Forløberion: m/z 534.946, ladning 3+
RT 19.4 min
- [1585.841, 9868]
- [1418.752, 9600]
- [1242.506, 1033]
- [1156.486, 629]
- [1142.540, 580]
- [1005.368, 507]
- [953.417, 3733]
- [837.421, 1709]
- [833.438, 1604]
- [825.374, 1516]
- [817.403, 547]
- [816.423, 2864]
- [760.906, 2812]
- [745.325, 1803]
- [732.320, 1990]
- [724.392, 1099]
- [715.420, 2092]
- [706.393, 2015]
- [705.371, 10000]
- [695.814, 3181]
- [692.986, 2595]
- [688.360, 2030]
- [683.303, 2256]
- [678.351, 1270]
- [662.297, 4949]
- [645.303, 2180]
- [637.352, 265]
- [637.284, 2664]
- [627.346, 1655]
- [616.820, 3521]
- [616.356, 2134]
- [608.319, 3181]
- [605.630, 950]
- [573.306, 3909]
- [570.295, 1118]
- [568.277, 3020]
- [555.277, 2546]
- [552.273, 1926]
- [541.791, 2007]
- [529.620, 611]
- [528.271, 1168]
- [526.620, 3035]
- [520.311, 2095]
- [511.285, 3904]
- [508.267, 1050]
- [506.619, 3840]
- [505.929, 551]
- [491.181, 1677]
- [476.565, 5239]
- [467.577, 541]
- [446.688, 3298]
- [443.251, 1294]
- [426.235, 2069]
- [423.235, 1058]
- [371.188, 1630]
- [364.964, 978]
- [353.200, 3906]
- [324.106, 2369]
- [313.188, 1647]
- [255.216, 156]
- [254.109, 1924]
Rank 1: SPSVSPSKQPVSTSSK (prob. 90%)
Modified residues: none; Formula: C67H115N19O26; Calculated monoisotopic mass: 1601.8261 Da; Matched intensity: 26%; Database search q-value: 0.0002; Residues whose order the peaks leave open: S1-P2, S3-V4, S7-K8, V11-K16
What each peak is: 254.109 b3-H2O, 371.188 b4, 555.277 b6, 573.306 y11 2+, 608.319 y6, 616.820 y12 2+, 705.371 y7, 833.438 y8, 1418.752 y14

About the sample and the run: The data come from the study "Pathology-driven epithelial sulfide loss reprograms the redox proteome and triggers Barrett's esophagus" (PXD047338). Sample from Homo sapiens. Experimental condition: material: esophageal biopsy. The proteins had been digested by trypsin. Instrument used: timsTOF Pro 2.